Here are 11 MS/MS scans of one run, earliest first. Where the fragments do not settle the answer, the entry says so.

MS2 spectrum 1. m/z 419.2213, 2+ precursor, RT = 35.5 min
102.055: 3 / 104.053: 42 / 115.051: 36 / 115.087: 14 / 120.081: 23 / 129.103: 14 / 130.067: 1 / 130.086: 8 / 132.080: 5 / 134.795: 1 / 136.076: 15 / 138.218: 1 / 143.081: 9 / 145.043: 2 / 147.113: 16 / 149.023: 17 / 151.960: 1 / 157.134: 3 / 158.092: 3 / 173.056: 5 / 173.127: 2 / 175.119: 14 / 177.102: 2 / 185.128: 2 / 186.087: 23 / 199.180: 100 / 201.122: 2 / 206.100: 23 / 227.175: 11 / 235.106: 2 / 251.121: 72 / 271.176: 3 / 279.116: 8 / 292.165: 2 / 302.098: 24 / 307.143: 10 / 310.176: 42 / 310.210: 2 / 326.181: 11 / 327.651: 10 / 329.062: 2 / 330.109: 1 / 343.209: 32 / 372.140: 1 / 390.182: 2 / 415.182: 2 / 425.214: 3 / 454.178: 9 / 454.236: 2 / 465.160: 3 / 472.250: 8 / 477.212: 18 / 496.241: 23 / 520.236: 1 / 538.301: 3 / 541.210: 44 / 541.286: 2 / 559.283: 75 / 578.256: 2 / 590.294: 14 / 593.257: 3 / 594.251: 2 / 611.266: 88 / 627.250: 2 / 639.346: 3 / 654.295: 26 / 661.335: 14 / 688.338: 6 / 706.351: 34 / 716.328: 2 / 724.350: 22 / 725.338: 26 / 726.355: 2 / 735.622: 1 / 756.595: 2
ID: LIDGEYK
Confidence in the match: high
PTMs: none; Residues the ladder does not order: G4-E5
Peak assignments: immonium E = 102.06, y1-H2O = 129.10, y1-NH3 = 130.09, immonium Y = 136.08, y1 = 147.11, a2 = 199.18, b2 = 227.18, y2-H2O = 292.17, internal-DGE = 302.10, y2 = 310.18, internal-IDGE = 415.18, internal-DGEY = 465.16, y4 = 496.24, y5-H2O = 593.26, y5 = 611.27, y6 = 724.35
Likely also present: MFSEPAR/2 at m/z 419.20, with y1 = 175.12, b2 = 279.12, y3 = 343.21, y4 = 472.25, y5 = 559.28, y6 = 706.35

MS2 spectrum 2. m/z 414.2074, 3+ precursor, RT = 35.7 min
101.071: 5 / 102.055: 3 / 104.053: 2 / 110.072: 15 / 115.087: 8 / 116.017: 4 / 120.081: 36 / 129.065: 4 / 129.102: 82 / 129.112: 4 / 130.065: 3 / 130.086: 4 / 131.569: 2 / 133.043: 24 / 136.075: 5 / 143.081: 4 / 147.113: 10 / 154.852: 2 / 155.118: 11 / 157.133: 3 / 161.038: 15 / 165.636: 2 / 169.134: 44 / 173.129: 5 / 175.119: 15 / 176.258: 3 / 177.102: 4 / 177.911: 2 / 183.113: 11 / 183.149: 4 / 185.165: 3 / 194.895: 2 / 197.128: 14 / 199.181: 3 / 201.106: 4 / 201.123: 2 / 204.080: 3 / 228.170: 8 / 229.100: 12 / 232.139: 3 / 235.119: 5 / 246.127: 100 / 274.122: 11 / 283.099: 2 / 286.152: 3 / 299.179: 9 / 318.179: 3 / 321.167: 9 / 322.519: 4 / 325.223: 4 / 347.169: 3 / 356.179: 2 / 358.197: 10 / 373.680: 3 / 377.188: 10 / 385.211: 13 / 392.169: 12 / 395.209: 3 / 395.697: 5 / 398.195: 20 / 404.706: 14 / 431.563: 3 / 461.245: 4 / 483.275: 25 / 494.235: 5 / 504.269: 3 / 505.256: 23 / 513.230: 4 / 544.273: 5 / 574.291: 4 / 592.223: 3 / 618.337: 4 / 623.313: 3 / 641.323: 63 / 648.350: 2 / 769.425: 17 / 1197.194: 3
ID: not identified

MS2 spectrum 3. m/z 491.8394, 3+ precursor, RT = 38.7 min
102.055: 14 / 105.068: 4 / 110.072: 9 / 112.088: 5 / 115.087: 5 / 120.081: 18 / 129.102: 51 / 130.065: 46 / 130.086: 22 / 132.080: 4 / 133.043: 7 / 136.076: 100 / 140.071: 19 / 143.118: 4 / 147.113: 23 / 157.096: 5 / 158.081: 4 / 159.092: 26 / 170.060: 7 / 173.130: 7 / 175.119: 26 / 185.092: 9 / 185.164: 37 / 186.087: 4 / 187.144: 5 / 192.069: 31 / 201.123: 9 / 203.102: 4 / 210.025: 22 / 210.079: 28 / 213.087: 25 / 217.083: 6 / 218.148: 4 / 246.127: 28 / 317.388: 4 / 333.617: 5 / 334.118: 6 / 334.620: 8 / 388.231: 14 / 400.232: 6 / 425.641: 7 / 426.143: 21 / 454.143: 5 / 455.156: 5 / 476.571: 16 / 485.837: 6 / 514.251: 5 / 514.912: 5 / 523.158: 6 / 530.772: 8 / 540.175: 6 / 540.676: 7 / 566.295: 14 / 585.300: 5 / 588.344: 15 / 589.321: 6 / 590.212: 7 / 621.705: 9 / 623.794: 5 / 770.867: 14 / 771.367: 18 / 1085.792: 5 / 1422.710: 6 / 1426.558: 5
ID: no reliable match

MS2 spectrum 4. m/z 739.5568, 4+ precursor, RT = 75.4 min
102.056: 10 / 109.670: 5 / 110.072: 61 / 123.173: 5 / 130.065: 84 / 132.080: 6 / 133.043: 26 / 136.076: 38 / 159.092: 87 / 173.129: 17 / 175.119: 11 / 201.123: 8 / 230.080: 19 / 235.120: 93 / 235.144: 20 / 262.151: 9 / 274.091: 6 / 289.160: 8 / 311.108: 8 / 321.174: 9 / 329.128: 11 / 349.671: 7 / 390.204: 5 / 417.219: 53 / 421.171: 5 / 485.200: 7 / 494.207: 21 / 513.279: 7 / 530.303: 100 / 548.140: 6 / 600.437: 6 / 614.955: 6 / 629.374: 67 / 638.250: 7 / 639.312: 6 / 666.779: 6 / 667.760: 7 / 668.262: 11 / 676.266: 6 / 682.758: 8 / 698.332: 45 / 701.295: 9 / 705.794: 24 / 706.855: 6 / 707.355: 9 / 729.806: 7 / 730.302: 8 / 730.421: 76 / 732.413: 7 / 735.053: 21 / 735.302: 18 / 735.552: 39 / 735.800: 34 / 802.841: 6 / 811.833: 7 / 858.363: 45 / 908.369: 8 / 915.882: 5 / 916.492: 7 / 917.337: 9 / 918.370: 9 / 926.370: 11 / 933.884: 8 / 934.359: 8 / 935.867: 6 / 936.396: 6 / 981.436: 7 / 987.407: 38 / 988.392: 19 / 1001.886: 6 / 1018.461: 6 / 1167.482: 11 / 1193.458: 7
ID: HPGPGFSWSHGSWSDC[+57.0215]SVEC[+57.0215]GGGHQSR
Confidence in the match: high
PTMs: carbamidomethylation on C16 and carbamidomethylation on C20; Residues the ladder does not order: H1-P2, G3-S9, H10-D15, C16-V18, G21-H24
Peak assignments: immonium E = 102.06, immonium H = 110.07, immonium C(cam) = 133.04, immonium W = 159.09, y1 = 175.12, b2 = 235.12, y2 = 262.15, y7^2 = 349.67, y3 = 390.20, y8-NH3^2 = 421.17, y9-H2O^2 = 485.20, y9^2 = 494.21, y18^3 = 668.26, y7 = 698.33, parent-H2O^4 = 735.05, parent-NH3^4 = 735.30, parent-NH3^4 M+1 = 735.55, parent-NH3^4 M+2 = 735.80, b15-H2O^2 = 802.84, b15^2 = 811.83, y8 = 858.36, b17-H2O^2 = 926.37, y9 = 987.41, y18^2 = 1001.89

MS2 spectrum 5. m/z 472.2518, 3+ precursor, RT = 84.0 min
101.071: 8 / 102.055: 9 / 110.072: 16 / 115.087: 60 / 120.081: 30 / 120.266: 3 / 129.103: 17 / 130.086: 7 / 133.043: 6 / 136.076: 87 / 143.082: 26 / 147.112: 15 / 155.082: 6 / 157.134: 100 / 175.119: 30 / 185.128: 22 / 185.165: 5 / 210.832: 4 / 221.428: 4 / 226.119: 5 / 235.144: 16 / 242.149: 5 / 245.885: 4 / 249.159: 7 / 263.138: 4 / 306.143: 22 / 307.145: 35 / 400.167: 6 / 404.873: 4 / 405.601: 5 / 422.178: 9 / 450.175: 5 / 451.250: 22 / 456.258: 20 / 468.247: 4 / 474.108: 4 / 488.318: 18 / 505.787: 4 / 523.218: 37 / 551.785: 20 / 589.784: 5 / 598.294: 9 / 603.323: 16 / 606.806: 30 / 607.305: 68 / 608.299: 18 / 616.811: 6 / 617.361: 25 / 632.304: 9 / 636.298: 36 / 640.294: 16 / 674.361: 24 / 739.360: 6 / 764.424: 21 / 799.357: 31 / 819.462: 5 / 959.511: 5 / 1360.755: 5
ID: ALQSNHFELSLR
Confidence in the match: high
PTMs: none; Residues the ladder does not order: A1-L2, S4-N5, L9-L11
Peak assignments: immonium Q = 101.07, immonium E = 102.06, immonium H = 110.07, immonium F = 120.08, a2 = 157.13, y1 = 175.12, b2 = 185.13, y7^2 = 451.25, y4 = 488.32, y9^2 = 551.79, y10-H2O^2 = 606.81, y10-NH3^2 = 607.31, y5 = 617.36, y6 = 764.42

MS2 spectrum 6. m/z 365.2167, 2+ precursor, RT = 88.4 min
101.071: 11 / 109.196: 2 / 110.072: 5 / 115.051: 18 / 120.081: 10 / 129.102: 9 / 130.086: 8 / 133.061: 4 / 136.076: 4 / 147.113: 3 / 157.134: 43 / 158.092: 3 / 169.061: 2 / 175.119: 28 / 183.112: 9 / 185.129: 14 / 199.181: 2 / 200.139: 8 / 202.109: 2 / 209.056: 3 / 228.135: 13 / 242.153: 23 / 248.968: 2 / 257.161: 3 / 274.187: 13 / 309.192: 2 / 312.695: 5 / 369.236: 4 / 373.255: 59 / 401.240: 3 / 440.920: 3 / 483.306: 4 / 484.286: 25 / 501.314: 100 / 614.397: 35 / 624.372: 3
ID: ALGDVVR
Confidence in the match: low
Peak assignments: a2 = 157.13, y1-NH3 = 158.09, y1 = 175.12, b2 = 185.13, b3 = 242.15, y2-NH3 = 257.16, y2 = 274.19, y3 = 373.26

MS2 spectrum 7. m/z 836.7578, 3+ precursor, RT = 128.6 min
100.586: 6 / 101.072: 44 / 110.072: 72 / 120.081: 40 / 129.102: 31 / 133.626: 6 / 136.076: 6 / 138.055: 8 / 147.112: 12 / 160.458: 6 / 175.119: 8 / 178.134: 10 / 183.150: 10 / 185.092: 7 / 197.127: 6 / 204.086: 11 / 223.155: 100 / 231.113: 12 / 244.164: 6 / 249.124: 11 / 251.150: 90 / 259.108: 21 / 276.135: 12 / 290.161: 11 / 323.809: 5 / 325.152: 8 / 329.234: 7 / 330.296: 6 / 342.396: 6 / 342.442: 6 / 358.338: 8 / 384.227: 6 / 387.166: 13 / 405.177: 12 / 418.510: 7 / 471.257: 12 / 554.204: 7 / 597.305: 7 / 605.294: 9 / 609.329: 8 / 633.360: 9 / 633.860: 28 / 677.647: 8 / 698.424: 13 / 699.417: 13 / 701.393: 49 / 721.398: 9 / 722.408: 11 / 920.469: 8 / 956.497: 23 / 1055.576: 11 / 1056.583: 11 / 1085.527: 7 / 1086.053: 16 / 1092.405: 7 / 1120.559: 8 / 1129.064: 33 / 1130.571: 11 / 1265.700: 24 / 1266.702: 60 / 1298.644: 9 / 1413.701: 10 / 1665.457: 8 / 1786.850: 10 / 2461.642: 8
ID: unidentified

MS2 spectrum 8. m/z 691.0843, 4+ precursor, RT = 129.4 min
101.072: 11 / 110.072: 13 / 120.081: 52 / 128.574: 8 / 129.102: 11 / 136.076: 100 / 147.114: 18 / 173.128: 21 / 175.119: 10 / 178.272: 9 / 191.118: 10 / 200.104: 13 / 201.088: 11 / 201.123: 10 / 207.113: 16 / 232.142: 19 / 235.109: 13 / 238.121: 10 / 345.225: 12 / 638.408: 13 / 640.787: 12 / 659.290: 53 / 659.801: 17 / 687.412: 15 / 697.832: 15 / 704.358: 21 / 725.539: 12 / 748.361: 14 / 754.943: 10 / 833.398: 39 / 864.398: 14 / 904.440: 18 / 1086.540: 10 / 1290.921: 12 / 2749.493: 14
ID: IHATDRDPQDMLTYSLAEEETLGR
Confidence in the match: high
PTMs: none; Residues the ladder does not order: I1-Q9, D10-M11, L12-L16, E19-T21
Peak assignments: immonium Q = 101.07, immonium H = 110.07, immonium Y = 136.08, internal-SL-CO = 173.13, y1 = 175.12, internal-AE = 201.09, internal-SL = 201.12, y2 = 232.14, y3 = 345.23, b11^2 = 640.79, y6 = 704.36, y7 = 833.40, y15^2 = 864.40, y8 = 904.44, y10-H2O = 1086.54

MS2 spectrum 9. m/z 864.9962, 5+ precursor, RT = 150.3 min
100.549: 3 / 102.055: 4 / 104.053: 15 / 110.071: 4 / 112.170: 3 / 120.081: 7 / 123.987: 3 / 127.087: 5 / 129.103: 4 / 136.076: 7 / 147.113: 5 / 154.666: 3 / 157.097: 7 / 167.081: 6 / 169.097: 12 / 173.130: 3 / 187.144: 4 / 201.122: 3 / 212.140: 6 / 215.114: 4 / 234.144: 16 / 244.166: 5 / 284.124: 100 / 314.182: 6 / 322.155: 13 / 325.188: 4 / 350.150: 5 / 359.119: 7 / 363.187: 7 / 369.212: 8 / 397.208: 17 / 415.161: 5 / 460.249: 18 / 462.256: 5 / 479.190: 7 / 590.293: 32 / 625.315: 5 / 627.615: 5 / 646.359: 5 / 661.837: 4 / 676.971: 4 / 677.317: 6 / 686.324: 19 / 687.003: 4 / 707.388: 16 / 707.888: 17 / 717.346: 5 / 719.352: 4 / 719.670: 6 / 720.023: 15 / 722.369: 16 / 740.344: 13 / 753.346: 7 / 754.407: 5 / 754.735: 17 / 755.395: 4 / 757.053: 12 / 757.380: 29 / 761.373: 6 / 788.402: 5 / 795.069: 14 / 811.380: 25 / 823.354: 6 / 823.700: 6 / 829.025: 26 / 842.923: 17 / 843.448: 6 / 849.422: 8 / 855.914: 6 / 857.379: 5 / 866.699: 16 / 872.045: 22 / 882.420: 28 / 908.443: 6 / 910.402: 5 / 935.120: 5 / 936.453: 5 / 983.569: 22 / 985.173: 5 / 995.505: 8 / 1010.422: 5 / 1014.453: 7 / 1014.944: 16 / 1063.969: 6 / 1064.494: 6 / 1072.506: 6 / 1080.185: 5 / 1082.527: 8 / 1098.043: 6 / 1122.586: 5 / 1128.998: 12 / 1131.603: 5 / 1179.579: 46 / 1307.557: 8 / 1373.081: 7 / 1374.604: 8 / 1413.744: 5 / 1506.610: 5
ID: [+42.0106]-EC[+57.0215]C[+57.0215]DKPLLEKSHC[+57.0215]LAEVENDEM[+15.9949]PADLPSLAADYVESK
Confidence in the match: low
Other possibilities: EC[+57.0215]C[+57.0215]DK[+42.0106]PLLEKSHC[+57.0215]LAEVENDEM[+15.9949]PADLPSLAADYVESK, very low; EC[+57.0215]C[+57.0215]DKPLLEK[+42.0106]SHC[+57.0215]LAEVENDEM[+15.9949]PADLPSLAADYVESK, very low
Same sequence; the site is what is uncertain.
Peak assignments (first sequence): immonium E = 102.06, immonium M = 104.05, immonium H = 110.07, y1-H2O = 129.10, immonium Y = 136.08, y1 = 147.11, y2 = 234.14, internal-PAD = 284.12, b5-H2O^2 = 359.12, y3 = 363.19, internal-PSLA = 369.21, internal-PADL = 397.21, y4 = 462.26, y11^2 = 590.29, y5 = 625.32, y6 = 740.34, y15^2 = 788.40, y7 = 811.38, y8 = 882.42, y9 = 995.51, b25^3 = 1010.42, y10 = 1082.53, y11 = 1179.58, b25-NH3^2 = 1506.61

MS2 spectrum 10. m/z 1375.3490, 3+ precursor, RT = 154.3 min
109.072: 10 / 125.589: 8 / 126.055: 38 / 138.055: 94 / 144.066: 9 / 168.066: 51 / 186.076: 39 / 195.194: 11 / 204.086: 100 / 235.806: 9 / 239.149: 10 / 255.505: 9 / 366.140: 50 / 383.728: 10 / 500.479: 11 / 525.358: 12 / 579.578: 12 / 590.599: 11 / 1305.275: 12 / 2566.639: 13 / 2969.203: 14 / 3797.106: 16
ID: no reliable match

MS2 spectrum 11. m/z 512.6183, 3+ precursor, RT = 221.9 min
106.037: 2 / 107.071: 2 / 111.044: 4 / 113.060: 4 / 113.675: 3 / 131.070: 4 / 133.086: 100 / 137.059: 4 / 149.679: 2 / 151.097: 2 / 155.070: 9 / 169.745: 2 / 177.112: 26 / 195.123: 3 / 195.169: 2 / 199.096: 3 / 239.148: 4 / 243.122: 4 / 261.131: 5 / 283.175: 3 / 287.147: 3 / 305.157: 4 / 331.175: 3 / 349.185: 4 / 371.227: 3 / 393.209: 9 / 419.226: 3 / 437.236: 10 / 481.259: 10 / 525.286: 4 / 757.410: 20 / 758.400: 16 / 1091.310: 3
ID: none found

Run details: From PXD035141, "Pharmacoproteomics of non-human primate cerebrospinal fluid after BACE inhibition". Taxon: Macaca mulatta. CSF (50 µL) digested with LysC and trypsin by FASP, desalted on C18 STAGE tips. 1 µg peptides on EASY-nLC 1000, 50 cm C18 column, 270 min gradient, Q Exactive, top 10 fragmentation, label-free quantification. Conditions of this sample: material: cerebrospinal fluid. enzyme=trypsin. Fragmentation by HCD; spectra measured on Q Exactive.